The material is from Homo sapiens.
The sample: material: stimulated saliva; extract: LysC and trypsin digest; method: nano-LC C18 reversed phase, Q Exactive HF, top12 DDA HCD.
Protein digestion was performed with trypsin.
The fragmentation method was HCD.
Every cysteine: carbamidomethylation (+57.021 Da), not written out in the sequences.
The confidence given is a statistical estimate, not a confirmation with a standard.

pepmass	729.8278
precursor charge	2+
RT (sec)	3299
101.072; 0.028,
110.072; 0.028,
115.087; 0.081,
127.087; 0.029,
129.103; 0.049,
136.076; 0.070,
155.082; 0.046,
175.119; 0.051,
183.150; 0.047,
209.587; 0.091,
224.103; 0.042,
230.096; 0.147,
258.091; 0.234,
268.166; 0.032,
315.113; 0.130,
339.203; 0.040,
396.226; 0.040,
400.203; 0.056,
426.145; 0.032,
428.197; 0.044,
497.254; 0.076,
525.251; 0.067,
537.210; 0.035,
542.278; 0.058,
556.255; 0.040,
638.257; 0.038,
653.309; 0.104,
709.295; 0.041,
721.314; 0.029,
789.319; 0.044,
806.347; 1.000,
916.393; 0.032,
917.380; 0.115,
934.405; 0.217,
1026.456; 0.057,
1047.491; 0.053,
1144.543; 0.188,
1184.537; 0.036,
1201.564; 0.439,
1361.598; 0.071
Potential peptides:
* PCGPIQPATCN(+0.98)SR, firm, 99%
Modified residues: deamidation on N11; Elemental formula: C58H95N19O21S2; Precursor mass error: +1.3 ppm; Bonds covered: 10 of 12; Protein: Mucin-5B (MUC5B, Q9HC84); Species: Homo sapiens; Neutral mass: 1457.641 Da; Residues whose order the peaks leave open: C10-S12
Assignments:
mz,ion
101.072,Imm-Q
127.087,int. GP-CO
155.082,int. GP
175.119,y1
230.096,a2
258.091,b2
268.166,int. GPI
315.113,b3
339.203,int. PIQ
396.226,int. GPIQ
428.197,int. CGPI
497.254,a5
525.251,b5
537.210,y4
638.257,y5
653.309,b6
709.295,y6
721.314,p-NH3(2+)
789.319,y7-NH3
806.347,y7
916.393,y8-H2O
917.380,y8-NH3
934.405,y8
1047.491,y9
1144.543,y10
1184.537,y11-NH3
1201.564,y11
1361.598,y12